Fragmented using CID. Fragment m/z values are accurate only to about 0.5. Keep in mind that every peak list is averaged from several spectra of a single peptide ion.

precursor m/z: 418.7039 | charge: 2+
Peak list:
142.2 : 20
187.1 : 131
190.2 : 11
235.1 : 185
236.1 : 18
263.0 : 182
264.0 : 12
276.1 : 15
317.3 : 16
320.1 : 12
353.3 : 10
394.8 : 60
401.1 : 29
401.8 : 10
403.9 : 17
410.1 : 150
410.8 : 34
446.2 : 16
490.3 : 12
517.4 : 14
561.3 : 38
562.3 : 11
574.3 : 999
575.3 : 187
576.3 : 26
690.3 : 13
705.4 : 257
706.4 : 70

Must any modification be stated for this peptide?
No modification to report.

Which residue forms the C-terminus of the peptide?
It is lysine (K).

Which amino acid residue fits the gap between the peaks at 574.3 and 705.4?
The match is methionine (M): gap 131.1, residue mass 131.0.

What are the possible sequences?
MMGAEGLK (confidence 99%)

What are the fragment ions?
* 574.3 = y6
* 705.4 = y7
* 263.0 = b2
* 235.1 = a2
* 575.3 = y6+i
* 706.4 = y7+i

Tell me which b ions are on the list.
b2.

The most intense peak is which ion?
For m/z 574.3, the assignment is y6: the last 6 residues (GAEGLK), charge 1+.

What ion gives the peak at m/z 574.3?
The ion y6 accounts for m/z 574.3: the last 6 residues (GAEGLK), charge 1+.

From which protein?
Glycine dehydrogenase (decarboxylating) (gcvP, P33195), residues 772 to 779.